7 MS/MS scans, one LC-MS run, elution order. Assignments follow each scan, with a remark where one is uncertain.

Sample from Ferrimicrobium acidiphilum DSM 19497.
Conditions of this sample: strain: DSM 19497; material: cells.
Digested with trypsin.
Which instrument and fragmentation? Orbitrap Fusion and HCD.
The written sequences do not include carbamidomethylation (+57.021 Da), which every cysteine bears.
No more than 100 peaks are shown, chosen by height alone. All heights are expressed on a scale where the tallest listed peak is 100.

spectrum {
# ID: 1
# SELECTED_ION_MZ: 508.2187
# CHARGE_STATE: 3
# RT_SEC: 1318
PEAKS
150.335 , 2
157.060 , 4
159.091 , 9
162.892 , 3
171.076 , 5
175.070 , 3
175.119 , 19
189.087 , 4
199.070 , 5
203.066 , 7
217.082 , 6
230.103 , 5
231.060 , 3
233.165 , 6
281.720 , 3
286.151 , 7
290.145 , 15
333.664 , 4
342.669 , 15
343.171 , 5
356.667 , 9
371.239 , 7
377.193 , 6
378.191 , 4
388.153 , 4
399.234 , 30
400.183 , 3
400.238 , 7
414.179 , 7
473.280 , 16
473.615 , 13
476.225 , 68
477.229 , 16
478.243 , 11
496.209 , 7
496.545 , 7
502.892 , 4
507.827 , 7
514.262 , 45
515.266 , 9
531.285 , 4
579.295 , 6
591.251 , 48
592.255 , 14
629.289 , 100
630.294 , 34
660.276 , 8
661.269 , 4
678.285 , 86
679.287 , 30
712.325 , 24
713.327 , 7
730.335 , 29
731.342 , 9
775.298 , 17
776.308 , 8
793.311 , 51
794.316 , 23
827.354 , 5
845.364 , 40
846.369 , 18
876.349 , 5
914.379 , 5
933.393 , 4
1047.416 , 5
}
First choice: REIDDTDSDWDR
Confidence: 99%
Mass error: +0.7 ppm
Intensity explained: 86%
Measured neutral mass: 1521.634 Da
Order taken from the database: R1-E2
Identified fragments:
- 629.289: b5
- 678.285: y5
- 476.225: y3
- 793.311: y6
- 591.251: y4
- 514.262: b4
- 845.364: b7
- 630.294: b5 iso1
- 399.234: b3
- 679.287: y5 iso1
- 730.335: b6
- 712.325: b6-H2O
- 794.316: y6 iso1
- 175.119: y1
- 846.369: b7 iso1
- 775.298: y6-H2O
- 477.229: y3 iso1
- 290.145: y2
- 592.255: y4 iso1
- 731.342: b6 iso1
- 159.091: imm. W
- 515.266: b4 iso1
- 356.667: b6-H2O²⁺
- 776.308: y6-H2O iso1
- 660.276: y5-H2O
- 286.151: b2
- 713.327: b6-H2O iso1
- 203.066: int(DS)
- 400.238: b3 iso1
- 414.179: b7-H2O²⁺
- 371.239: a3
- 217.082: int(DT)
- 876.349: y7-H2O
- 230.103: y3-NH3²⁺
- 827.354: b7-H2O
- 1047.416: b9
- 199.070: int(DT-H2O)
- 914.379: b8-H2O
- 189.087: int(DT-CO)
- 388.153: y6-H2O²⁺
- 231.060: int(DD)
- 175.070: int(DS-CO)

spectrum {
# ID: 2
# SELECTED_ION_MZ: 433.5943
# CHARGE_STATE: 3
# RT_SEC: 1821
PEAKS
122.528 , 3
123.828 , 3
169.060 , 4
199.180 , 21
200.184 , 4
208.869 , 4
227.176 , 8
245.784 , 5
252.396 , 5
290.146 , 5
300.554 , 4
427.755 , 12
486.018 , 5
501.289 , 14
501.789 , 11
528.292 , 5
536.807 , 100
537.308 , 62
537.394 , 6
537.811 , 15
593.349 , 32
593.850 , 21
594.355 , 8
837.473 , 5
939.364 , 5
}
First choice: LLAFALRPQNR
Confidence: 90%
Mass error: -0.6 ppm
Intensity explained: 87%
Measured neutral mass: 1297.761 Da
Order taken from the database: A5-R11
Identified fragments:
- 536.807: y9²⁺
- 537.308: y9²⁺ iso1
- 593.349: y10²⁺
- 593.850: y10²⁺ iso1
- 199.180: a2
- 537.811: y9²⁺ iso2
- 501.289: y8²⁺
- 427.755: y7²⁺
- 501.789: y8²⁺ iso1
- 227.176: b2
- 594.355: y10²⁺ iso2
- 837.473: y7-NH3
- 528.292: y9-NH3²⁺
- 200.184: a2 iso1

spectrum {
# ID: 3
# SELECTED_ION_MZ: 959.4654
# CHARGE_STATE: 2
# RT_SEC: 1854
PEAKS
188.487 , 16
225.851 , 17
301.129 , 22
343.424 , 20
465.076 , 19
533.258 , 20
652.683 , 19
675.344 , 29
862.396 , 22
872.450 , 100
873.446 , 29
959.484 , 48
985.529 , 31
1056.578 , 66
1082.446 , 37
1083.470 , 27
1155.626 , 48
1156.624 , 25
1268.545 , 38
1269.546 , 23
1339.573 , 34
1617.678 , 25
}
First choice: ETACDSVVAIGGGSPIDAAK
Confidence: 60%
Close rivals: another sequence or form (prob. 40%)
Measured neutral mass: 1916.916 Da
Identified fragments:
- 872.450: y10
- 1056.578: y12
- 1155.626: y13
- 985.529: y11
- 873.446: y10 iso1
- 1156.624: y13 iso1

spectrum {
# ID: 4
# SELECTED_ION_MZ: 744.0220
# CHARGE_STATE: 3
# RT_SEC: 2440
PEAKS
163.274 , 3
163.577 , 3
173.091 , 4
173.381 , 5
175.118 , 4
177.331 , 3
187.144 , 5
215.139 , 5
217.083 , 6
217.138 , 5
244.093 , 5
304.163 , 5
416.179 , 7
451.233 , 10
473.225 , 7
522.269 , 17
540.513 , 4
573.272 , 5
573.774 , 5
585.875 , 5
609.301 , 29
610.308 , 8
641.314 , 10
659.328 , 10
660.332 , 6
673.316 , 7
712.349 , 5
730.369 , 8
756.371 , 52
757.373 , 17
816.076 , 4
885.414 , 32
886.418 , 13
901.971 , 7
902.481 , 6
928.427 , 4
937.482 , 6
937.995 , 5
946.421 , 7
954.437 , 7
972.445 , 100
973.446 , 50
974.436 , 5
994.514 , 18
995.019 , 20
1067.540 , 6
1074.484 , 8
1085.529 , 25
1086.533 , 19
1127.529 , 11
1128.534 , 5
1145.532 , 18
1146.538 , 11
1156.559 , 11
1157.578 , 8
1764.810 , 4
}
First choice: LTEESVATDQALSEFSAFER
Confidence: 99%
Mass error: +0.2 ppm
Intensity explained: 79%
Measured neutral mass: 2229.044 Da
Order taken from the database: L1-T2, S5-V6, T8-Q10
Identified fragments:
- 972.445: y8
- 756.371: y6
- 973.446: y8 iso1
- 885.414: y7
- 609.301: y5
- 1085.529: y9
- 1086.533: y9 iso1
- 1145.532: b11
- 522.269: y4
- 757.373: y6 iso1
- 886.418: y7 iso1
- 1127.529: b11-H2O
- 1156.559: y10
- 1146.538: b11 iso1
- 659.328: b6
- 641.314: b6-H2O
- 451.233: y3
- 730.369: b7
- 610.308: y5 iso1
- 1074.484: b10
- 473.225: b4
- 416.179: int(ATDQ)
- 954.437: y8-H2O
- 660.332: b6 iso1
- 217.083: int(ES)
- 712.349: b7-H2O
- 187.144: a2
- 215.139: b2
- 244.093: int(DQ)
- 304.163: y2
- 1128.534: b11-H2O iso1
- 928.427: b9-H2O
- 175.118: y1
- 173.091: int(AT)

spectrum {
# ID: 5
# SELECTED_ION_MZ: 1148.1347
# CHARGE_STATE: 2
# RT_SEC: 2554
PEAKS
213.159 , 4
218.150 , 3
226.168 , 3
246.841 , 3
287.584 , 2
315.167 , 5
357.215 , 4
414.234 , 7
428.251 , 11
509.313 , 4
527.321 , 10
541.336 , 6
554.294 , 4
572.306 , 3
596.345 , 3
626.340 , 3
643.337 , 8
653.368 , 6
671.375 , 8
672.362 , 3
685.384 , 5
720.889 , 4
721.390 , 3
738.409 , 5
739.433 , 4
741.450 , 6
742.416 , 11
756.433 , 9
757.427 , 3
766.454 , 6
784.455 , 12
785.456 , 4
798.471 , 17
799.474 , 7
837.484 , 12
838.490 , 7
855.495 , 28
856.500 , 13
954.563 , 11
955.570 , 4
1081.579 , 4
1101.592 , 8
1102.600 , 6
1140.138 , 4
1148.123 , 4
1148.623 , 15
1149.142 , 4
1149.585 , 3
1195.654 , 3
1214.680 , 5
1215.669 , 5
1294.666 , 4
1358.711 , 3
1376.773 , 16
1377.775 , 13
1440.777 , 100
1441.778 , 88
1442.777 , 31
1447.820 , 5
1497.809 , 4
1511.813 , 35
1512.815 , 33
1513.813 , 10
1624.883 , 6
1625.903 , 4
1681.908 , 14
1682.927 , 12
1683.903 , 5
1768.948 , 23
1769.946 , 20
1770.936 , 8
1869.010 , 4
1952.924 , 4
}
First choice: IVGSAVSGLAPEIM[+15.9949]GVGPIEAIAK
Confidence: 99%
Mass error: -0.3 ppm
Intensity explained: 80%
Measured neutral mass: 2294.255 Da
Order taken from the database: I1-V2, G3-S4, G15-V16, P18-I22, A23-K24
Identified fragments:
- 1440.777: y14
- 1441.778: y14 iso1
- 1511.813: y15
- 1512.815: y15 iso1
- 1442.777: y14 iso2
- 855.495: b10
- 1768.948: y18
- 1769.946: y18 iso1
- 798.471: y8
- 1376.773: y14-CH4SO
- 1681.908: y17
- 1377.775: y14-CH4SO iso1
- 856.500: b10 iso1
- 837.484: b10-H2O
- 784.455: b9
- 428.251: b5
- 954.563: y10
- 527.321: b6
- 1513.813: y15 iso2
- 1101.592: y11
- 671.375: b8
- 1770.936: y18 iso2
- 799.474: y8 iso1
- 838.490: b10-H2O iso1
- 741.450: y7
- 1624.883: y16
- 766.454: b9-H2O
- 1102.600: y11 iso1
- 653.368: b8-H2O
- 315.167: int(VGSA)
- 1447.820: y15-CH4SO
- 1214.680: y12
- 955.570: y10 iso1
- 509.313: b6-H2O
- 785.456: b9 iso1
- 1081.579: b12
- 1497.809: b16
- 720.889: y14²⁺
- 213.159: b2
- 357.215: b4
- 596.345: b7-H2O
- 721.390: y14²⁺ iso1
- 218.150: y2
- 672.362: y13²⁺

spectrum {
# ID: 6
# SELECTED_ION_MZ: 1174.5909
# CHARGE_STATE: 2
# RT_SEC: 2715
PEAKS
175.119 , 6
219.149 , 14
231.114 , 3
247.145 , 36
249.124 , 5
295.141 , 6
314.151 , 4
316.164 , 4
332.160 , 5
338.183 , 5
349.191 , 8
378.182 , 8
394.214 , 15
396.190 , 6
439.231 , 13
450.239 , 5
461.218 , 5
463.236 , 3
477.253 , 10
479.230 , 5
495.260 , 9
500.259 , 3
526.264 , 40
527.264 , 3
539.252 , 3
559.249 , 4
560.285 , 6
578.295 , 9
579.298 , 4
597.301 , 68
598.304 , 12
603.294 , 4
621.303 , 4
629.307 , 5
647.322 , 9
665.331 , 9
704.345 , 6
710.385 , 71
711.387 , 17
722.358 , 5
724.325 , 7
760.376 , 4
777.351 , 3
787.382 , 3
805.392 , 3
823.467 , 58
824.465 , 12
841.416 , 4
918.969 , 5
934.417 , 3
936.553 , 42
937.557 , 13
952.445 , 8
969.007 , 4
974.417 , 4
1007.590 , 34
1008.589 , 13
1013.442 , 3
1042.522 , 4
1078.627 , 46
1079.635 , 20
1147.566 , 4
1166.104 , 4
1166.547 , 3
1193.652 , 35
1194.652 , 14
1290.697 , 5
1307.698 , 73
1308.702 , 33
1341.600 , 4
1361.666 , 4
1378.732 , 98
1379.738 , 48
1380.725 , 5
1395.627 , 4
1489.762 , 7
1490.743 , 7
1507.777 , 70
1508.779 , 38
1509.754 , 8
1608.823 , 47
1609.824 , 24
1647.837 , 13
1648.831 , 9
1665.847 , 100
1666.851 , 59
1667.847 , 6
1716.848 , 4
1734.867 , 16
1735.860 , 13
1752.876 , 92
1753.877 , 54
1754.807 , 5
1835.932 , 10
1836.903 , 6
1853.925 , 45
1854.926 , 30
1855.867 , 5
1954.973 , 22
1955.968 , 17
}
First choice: VFFTTSGTEANDAALLLASTYR
Confidence: 99%
Mass error: -1.0 ppm
Intensity explained: 90%
Measured neutral mass: 2347.167 Da
Order taken from the database: V1-F2
Identified fragments:
- 1665.847: y16
- 1378.732: y13
- 1752.876: y17
- 1307.698: y12
- 710.385: y6
- 1507.777: y14
- 597.301: y5
- 1666.851: y16 iso1
- 823.467: y7
- 1753.877: y17 iso1
- 1379.738: y13 iso1
- 1608.823: y15
- 1078.627: y10
- 1853.925: y18
- 936.553: y8
- 526.264: y4
- 1508.779: y14 iso1
- 247.145: b2
- 1193.652: y11
- 1007.590: y9
- 1308.702: y12 iso1
- 1854.926: y18 iso1
- 1609.824: y15 iso1
- 1954.973: y19
- 1079.635: y10 iso1
- 1955.968: y19 iso1
- 711.387: y6 iso1
- 1734.867: b17-NH3
- 394.214: b3
- 219.149: a2
- 1194.652: y11 iso1
- 1735.860: b17-NH3 iso1
- 1008.589: y9 iso1
- 439.231: y3
- 1647.837: y16-H2O
- 937.557: y8 iso1
- 598.304: y5 iso1
- 824.465: y7 iso1
- 1835.932: y18-H2O
- 477.253: b4-H2O
- 578.295: b5-H2O
- 1648.831: y16-H2O iso1
- 665.331: b6-H2O
- 495.260: b4
- 378.182: int(FFT-H2O)
- 952.445: b9-H2O
- 1489.762: y14-H2O
- 1490.743: y14-NH3
- 175.119: y1
- 1836.903: y18-NH3
- 396.190: int(FFT)
- 1667.847: y16 iso2
- 249.124: int(FT)
- 338.183: y2
- 722.358: b7-H2O
- 1042.522: y20-H2O²⁺
- 579.298: b5-H2O iso1
- 841.416: b8
- 1341.600: b13
- 527.264: y4 iso1
- 231.114: int(FT-H2O)

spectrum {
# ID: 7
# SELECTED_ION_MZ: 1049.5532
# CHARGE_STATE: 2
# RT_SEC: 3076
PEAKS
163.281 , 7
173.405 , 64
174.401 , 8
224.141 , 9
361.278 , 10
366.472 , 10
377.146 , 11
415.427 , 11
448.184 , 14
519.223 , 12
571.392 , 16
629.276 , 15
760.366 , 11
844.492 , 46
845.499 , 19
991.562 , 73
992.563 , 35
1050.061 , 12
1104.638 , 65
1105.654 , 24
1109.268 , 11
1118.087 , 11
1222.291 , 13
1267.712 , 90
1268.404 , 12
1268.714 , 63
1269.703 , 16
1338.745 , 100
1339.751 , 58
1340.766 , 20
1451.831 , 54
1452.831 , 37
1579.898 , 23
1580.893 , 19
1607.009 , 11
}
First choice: AGFGDAQLAYLFGTDLALVR
Confidence: 90%
Mass error: +1.1 ppm
Intensity explained: 77%
Measured neutral mass: 2097.092 Da
Order taken from the database: A1-D5, G13-D15, L16-R20
Identified fragments:
- 1338.745: y12
- 1267.712: y11
- 991.562: y9
- 1104.638: y10
- 1268.714: y11 iso1
- 1339.751: y12 iso1
- 1451.831: y13
- 844.492: y8
- 1452.831: y13 iso1
- 992.563: y9 iso1
- 1579.898: y14
- 1340.766: y12 iso2
- 845.499: y8 iso1
- 1580.893: y14 iso1
- 571.392: y5
- 629.276: b7-H2O
- 448.184: b5
- 519.223: b6
- 760.366: b8
- 377.146: int(GFGD)